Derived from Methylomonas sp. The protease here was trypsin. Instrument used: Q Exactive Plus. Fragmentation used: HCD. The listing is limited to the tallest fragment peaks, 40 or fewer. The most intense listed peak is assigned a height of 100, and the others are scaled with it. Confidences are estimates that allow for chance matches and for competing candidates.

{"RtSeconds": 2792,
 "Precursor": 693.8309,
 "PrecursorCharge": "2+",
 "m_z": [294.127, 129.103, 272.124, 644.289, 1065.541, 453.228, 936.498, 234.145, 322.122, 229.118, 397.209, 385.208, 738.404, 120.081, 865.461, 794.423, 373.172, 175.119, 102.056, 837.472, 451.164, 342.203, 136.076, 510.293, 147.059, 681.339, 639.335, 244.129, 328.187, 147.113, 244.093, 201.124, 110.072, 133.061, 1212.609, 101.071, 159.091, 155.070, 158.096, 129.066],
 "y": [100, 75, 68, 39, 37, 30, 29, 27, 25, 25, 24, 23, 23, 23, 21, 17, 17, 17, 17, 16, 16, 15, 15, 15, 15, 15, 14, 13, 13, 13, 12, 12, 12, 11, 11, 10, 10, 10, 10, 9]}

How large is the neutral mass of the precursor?
Applying (m/z − 1.00728) × 2 yields 1385.647 Da.

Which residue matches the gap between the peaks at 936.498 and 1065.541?
Subtraction gives 129.043, which matches the residue mass of glutamate (E) (129.043).

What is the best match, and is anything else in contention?
[Carbamyl]-MFEAALLDFMR
Estimated confidence: 85%
Other possibilities: something unlisted [15%]

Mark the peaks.
a2 (294.13), internal EAA (272.12), y9 (1065.54), y3 (453.23), y8 (936.50), b2 (322.12), internal EAAL (385.21), imm(F) (120.08), y7 (865.46), y6 (794.42), y1 (175.12), imm(E) (102.06), b3 (451.16), internal LLD (342.20), a1 (147.06), y5 (681.34), y10 (1212.61)

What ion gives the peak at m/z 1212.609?
Ion y10 is the peak at m/z 1212.609: the last 10 residues (FEAALLDFMR), charge 1+.